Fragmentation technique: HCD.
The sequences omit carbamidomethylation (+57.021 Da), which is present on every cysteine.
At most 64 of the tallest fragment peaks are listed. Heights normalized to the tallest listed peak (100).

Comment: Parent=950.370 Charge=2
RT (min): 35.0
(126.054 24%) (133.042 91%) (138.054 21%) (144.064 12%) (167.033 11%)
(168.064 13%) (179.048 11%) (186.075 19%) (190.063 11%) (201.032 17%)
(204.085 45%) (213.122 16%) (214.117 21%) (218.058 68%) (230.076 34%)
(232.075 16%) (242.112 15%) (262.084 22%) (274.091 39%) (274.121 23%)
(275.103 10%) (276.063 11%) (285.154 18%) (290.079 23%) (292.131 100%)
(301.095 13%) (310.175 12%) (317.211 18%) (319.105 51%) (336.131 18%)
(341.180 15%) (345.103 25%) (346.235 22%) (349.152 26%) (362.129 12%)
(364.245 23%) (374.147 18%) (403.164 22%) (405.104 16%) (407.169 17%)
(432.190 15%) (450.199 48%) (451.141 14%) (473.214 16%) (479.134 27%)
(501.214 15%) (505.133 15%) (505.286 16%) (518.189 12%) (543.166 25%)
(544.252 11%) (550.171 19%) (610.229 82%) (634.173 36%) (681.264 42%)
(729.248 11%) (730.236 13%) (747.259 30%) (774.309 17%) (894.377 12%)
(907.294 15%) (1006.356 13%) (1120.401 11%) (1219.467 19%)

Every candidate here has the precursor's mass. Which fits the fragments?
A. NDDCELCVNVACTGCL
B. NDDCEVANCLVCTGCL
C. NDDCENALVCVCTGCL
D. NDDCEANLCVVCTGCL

A, which is NDDCELCVNVACTGCL.

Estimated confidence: almost certain, 99%
Identified fragments: y2 292.131, y3 349.152, y4 450.199, y5 610.229, y6 681.264, y8 894.377, b2 230.076, b3 345.103, b4 505.133, b5 634.173, b6 747.259, b7 907.294, b8 1006.356, b9 1120.401, b10 1219.467, y2-H2O 274.121, y4-H2O 432.190, b6-H2O 729.248, b6-NH3 730.236, int(NVA) 285.154, int(CTG-H2O) 301.095, int(CTG) 319.105, int(CVN) 374.147, int(CEL) 403.164, int(DCE) 405.104, int(CVNV) 473.214, int(CTGC) 479.134, int(DCEL) 518.189, imm. C(cam) 133.042